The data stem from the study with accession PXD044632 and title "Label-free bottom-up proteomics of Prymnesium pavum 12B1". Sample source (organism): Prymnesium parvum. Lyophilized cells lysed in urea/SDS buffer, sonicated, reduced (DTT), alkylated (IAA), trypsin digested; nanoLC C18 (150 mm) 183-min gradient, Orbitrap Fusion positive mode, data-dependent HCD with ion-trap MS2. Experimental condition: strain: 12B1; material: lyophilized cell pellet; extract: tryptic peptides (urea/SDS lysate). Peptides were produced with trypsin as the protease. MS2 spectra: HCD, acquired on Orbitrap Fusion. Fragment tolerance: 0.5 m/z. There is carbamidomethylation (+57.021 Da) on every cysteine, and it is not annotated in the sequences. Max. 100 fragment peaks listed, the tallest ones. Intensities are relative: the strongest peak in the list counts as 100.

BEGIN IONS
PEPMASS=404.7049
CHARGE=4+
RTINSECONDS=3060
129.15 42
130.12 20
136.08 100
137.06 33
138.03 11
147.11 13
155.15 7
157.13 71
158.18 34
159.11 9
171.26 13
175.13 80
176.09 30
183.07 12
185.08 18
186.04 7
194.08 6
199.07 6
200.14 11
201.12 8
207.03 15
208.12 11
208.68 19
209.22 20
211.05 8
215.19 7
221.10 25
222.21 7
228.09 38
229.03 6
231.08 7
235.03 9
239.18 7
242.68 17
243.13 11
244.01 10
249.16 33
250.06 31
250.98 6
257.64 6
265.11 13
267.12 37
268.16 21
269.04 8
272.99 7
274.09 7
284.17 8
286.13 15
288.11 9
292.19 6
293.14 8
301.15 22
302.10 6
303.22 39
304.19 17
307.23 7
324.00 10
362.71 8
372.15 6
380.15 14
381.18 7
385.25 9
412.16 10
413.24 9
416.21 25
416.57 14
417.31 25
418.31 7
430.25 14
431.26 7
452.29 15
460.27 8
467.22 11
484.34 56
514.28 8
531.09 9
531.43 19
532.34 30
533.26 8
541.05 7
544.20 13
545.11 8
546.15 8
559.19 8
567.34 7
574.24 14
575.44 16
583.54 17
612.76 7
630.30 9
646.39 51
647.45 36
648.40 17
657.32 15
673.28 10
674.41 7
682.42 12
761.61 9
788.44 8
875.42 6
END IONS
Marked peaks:
y1 175.13
y2 303.22
y3 416.21
y3^2 208.68
y4 531.43
y5 646.39
y6^2 380.15
y9^2 583.54
b2 185.08
b6^2 372.15
b11^2 657.32
y4-17 514.28
a2 or y1-18 157.13
Imm-Y 136.08
Best hit: ALEHYENIDDLKR [high]
Mods: none | Calculated mass: 1614.8002 Da | Intensity explained: 29% | Cleavages seen: 9 of 12 | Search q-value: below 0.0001 | Protein match: Clathrin heavy chain (AB1Y20_005212, A0AB34J4Q6) | Protein's organism: Prymnesium parvum